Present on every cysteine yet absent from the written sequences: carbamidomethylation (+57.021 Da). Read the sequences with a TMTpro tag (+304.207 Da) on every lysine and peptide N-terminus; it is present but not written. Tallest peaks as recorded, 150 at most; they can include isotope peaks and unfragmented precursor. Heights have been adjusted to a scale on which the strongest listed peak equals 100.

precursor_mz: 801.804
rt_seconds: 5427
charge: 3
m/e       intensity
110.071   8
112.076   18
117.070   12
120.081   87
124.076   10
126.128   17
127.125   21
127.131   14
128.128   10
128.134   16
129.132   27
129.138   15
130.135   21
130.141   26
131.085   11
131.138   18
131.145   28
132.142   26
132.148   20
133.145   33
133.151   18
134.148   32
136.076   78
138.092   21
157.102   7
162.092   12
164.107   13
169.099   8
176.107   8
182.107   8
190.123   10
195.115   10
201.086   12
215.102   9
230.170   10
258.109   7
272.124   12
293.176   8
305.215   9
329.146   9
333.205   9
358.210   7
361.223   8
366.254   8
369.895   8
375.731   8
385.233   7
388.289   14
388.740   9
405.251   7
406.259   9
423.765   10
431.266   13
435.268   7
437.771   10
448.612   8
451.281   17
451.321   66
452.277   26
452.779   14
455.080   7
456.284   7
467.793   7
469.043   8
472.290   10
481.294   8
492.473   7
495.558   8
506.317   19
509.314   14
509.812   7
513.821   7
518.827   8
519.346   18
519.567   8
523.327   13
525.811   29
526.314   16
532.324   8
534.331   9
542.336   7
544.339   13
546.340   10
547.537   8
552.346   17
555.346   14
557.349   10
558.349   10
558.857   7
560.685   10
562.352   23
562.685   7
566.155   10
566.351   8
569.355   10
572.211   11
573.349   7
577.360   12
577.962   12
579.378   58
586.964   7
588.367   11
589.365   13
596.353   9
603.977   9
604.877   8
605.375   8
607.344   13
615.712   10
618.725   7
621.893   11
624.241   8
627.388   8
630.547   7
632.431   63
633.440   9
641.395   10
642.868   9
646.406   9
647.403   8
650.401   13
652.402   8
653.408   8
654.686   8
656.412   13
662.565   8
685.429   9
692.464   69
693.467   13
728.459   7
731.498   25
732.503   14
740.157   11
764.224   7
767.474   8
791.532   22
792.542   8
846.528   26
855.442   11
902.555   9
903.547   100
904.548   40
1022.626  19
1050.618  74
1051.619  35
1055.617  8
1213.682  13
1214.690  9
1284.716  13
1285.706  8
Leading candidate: TLLVDGFYAAEQVLQK
Estimated confidence: good, 90%
Other candidates: n/a
Mods: only the fixed ones | Formula: C99[13C]14H181N21[15N]4O31 | Cleavages seen: 13 of 15 | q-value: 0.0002 | Order not shown by the fragments: A10-Q12
Fragment annotation: F immonium (120.081), reporter (126.128), reporter (127.125), reporter (127.131), reporter (128.128), reporter (128.134), reporter (129.132), reporter (129.138), reporter (130.135), reporter (130.141), reporter (131.138), reporter (131.145), reporter (132.142), reporter (132.148), reporter (133.145), reporter (133.151), reporter (134.148), Y immonium (136.076), int AE (201.086), int VD (215.102), int EQ (258.109), int VDG (272.124), whole tag (305.215), int AEQ (329.146), b1 (406.259), y1 (451.321), b2 (519.346), y2-NH3 (562.352), y2 (579.378), b3 (632.431), y3 (692.464), y3 isotope (693.467), b4 (731.498), b4 isotope (732.503), y4 (791.532), y4 isotope (792.542), b5 (846.528), y5-NH3 (902.555), b6 (903.547), b6 isotope (904.548), a7 (1022.626), b7 (1050.618), b7 isotope (1051.619), b8 (1213.682), b8 isotope (1214.690), b9 (1284.716)

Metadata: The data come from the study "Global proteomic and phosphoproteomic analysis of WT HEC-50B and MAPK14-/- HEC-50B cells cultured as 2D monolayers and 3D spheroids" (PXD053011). Organism of origin: Homo sapiens. The sample: strain: HEC-50B; material: cells; time: 12 days culture; extract: phosphopeptides (Fe-NTA enrichment); mixed conditions: wild type and MAPK14 knockout, 2D monolayer and 3D spheroid; fraction: 3. Digestion protease: trypsin. Note that the data were acquired on Orbitrap Exploris 480 with HCD fragmentation.